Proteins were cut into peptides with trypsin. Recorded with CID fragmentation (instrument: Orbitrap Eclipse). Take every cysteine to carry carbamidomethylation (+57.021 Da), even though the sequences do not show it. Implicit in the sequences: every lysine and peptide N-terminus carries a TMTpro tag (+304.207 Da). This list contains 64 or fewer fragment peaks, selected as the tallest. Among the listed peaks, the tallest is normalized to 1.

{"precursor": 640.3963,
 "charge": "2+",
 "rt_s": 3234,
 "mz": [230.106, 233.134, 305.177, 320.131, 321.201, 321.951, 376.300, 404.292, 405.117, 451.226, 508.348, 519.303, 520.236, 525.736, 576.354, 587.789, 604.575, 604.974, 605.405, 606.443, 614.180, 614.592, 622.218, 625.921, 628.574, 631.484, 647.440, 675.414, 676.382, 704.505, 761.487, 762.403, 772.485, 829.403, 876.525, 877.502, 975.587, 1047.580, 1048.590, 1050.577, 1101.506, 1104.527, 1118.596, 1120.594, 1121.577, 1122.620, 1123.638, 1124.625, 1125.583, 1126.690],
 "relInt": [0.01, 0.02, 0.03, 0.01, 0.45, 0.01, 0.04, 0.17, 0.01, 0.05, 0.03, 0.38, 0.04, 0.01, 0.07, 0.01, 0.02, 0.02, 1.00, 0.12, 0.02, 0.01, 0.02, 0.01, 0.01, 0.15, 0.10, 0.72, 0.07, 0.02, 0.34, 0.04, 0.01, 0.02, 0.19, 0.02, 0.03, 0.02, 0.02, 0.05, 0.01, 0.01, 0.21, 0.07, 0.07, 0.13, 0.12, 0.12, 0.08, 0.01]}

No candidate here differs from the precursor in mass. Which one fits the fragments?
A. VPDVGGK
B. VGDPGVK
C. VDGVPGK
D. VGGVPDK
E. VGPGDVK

C = VDGVPGK.

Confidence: 0.99
Labelled peaks:
605.41 → y3
675.41 → b4
519.30 → b2
761.49 → y5
876.53 → y6
404.29 → b1
576.35 → b3
376.30 → a1
508.35 → y2
772.49 → b5